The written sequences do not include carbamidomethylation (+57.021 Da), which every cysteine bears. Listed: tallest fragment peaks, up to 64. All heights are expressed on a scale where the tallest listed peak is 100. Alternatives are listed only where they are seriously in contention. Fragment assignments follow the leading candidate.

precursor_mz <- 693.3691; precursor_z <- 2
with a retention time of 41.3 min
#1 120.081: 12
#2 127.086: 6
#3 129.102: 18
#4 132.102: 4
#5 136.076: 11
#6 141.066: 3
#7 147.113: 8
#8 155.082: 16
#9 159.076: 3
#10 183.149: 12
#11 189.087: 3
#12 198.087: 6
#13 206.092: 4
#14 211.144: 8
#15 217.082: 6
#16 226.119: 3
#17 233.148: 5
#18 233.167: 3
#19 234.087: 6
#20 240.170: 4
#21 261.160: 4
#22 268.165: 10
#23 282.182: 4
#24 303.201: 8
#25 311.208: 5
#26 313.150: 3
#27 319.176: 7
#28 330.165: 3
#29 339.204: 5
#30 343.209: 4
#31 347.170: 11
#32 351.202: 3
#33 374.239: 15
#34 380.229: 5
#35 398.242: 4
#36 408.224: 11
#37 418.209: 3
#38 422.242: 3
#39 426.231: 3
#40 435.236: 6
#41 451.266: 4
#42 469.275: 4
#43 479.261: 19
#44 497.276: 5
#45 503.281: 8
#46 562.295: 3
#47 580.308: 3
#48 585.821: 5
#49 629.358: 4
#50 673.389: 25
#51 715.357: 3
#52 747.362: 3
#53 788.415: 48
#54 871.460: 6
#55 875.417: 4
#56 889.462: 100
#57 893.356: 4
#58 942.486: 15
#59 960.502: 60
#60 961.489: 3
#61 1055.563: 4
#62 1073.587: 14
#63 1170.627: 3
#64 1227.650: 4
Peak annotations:
| m/z | ion |
|---|---|
| 147.113 | y1+ +K |
| 398.242 | y4+ +GPP |
| 1073.587 | y11+ |
| 1170.627 | y12+ +P |
| 585.821 | y12++ |
| 313.150 | b3+ +NTP |
| 129.102 | y1-H2O+ |
| 380.229 | y4-H2O+ |
| 198.087 | b2-H2O+ |
Match: NTPVPPPPMGGPPK (60%) or something unlisted (40%)
Neutral mass: 1384.724 Da

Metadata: organism=Sordaria macrospora. Proteolysis was carried out with trypsin.